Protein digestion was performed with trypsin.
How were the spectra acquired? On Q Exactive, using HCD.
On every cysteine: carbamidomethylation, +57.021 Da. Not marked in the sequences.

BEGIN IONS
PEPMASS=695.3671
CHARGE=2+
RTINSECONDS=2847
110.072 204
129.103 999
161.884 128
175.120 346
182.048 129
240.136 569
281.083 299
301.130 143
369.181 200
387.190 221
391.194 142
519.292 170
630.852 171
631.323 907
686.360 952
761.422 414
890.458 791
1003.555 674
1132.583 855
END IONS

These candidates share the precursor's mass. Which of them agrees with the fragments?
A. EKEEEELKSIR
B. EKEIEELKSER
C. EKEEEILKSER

Answer: B (EKEIEELKSER). Matched b and y ions: 5 for A, 9 for B and 7 for C.

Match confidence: 99%
Assignments:
p-H2O++ 686.360
y9 1132.583
y7 890.458
y8 1003.555
b2-H2O 240.136
y6 761.422
y1 175.120
b3 387.190
b3-H2O 369.181
y10++ 630.852
y4 519.292
y3 391.194